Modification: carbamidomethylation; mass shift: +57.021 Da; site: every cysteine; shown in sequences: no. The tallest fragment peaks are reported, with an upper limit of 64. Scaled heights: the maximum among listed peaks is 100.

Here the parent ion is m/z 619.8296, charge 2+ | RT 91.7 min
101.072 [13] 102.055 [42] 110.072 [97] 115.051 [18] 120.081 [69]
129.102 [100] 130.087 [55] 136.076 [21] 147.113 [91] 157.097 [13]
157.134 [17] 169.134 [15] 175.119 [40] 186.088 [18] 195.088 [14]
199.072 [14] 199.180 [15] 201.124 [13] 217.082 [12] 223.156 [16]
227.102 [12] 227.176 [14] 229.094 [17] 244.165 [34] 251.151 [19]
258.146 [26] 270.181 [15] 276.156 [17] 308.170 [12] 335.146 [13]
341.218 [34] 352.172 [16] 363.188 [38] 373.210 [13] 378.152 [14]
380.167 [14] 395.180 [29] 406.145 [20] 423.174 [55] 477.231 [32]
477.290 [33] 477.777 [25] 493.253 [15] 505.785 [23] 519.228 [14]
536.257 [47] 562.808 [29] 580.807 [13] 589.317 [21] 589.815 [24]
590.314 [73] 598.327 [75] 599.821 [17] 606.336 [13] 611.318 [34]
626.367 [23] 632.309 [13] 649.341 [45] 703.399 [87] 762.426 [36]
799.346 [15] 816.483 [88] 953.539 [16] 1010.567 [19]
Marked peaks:
imm E 102.055
imm H 110.072
b1 115.051
y1-H2O 129.102
y1-NH3 130.087
y1 147.113
internal-GH 195.088
internal-SE-H2O 199.072
internal-LL-CO 199.180
internal-SE 217.082
internal-HL-CO 223.156
internal-LL 227.176
b2 229.094
internal-HL 251.151
y2-H2O 258.146
y2 276.156
internal-GHL 308.170
internal-LLN 341.218
y3 363.188
a4 395.180
b4-NH3 406.145
b4 423.174
y4 477.231
y9++ 505.785
b5-NH3 519.228
b5 536.257
y10++ 562.808
y5 590.314
prec-NH3++ 611.318
b6 649.341
y6 703.399
b7 762.426
y7 816.483
y8 953.539
y9 1010.567
Leading candidate: [Carbamyl]-ANGHLLLNSEK [confident]
Modified residues: carbamylation on the N-terminus
Molecular formula: C52H87N17O18
Mass error: +2.5 ppm
Cleavages seen: 10 of 10
Source protein: Leucine--tRNA ligase, cytoplasmic (LARS1, Q9P2J5)
Location: 706-716
Species: Homo sapiens
Residues whose order the peaks leave open: none

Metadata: organism=Homo sapiens. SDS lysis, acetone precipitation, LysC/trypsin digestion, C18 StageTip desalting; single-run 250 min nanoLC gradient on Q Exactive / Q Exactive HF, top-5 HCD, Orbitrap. The sample: material: cell line; strain: KURAMOCHI. Peptides were generated by digestion with trypsin. MS2 fragmentation method: HCD.